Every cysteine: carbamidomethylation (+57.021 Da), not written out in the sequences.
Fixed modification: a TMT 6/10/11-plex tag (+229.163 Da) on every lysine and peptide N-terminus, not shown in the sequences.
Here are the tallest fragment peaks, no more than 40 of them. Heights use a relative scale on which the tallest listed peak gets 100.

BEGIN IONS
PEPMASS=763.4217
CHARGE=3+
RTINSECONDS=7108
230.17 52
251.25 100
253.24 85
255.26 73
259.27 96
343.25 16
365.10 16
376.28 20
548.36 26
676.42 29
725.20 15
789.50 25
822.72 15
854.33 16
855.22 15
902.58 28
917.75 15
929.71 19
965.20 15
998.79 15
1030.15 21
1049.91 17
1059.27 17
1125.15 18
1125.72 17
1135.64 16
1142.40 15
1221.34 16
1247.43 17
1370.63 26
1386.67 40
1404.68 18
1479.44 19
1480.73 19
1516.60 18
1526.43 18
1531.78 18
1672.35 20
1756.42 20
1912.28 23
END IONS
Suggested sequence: LQEQREEEDILQATK
Conf.: probable
Precursor error: +0.3 ppm
Intensity explained: 22%
Cleavages seen: 6 of 14
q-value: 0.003
Source protein: CCDC81 HU domain-containing protein (MGAL_10B040399, A0A8B6F3E2)
Protein's organism: Mytilus galloprovincialis
Peak labels: y1 at 376.28; y3 at 548.36; y4 at 676.42; y5 at 789.50; y6 at 902.58; b1 at 343.25; b9 at 1386.67; tag ion at 230.17

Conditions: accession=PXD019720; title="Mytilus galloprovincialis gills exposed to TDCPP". Source species: Mytilus galloprovincialis. Sample details: run type: fraction series; material: gills; mixed conditions: control, solvent control (acetone) and TDCPP 10 µg/L at 7 and 28 days; extract: high pH reversed-phase peptide fraction; fraction: fraction 2. The proteins were cleaved with trypsin. Mass spectrometer used: LTQ Orbitrap Elite.